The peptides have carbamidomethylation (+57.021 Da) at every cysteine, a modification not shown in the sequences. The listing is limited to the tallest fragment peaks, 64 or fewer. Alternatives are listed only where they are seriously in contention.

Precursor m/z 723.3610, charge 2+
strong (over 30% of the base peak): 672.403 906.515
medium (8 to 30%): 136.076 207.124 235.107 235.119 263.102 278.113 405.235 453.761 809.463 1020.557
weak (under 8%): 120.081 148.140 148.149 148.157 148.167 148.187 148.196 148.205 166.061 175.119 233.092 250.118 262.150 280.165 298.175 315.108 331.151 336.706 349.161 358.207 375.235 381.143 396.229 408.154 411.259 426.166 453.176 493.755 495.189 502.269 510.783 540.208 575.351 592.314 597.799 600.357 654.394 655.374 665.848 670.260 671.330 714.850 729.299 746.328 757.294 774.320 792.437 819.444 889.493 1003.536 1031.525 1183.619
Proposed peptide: DFYNPHPTVLSR, almost certain
Chemical formula: C66H96N18O19
Monoisotopic mass: 1444.7099 Da
Intensity explained: 86%
Observed mass: 1444.707 Da
Order not fixed by the main ion series: T8-V9
Identified fragments: 120.081 -> imm(F); 136.076 -> imm(Y); 175.119 -> y1; 207.124 -> internal PH-CO; 235.107 -> a2; 235.119 -> internal PH; 250.118 -> internal YN-CO; 262.150 -> y2; 263.102 -> b2; 278.113 -> internal YN; 280.165 -> internal PTV-H2O; 298.175 -> internal PTV; 336.706 -> y6^2; 349.161 -> internal NPH; 358.207 -> y3-NH3; 375.235 -> y3; 396.229 -> y7-H2O^2; 405.235 -> y7^2; 408.154 -> b3-H2O; 411.259 -> internal PTVL; 426.166 -> b3; 453.761 -> y8^2; 502.269 -> y9-NH3^2; 510.783 -> y9^2; 540.208 -> b4; 575.351 -> y5; 592.314 -> y10^2; 654.394 -> y6-H2O; 655.374 -> y6-NH3; 665.848 -> y11^2; 672.403 -> y6; 714.850 -> precursor-NH3^2; 746.328 -> a6; 757.294 -> b6-NH3; 774.320 -> b6; 792.437 -> y7-NH3; 809.463 -> y7; 889.493 -> y8-NH3; 906.515 -> y8; 1003.536 -> y9-NH3; 1020.557 -> y9; 1183.619 -> y10

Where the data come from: Protease: trypsin. Instrument for these spectra: Orbitrap Fusion.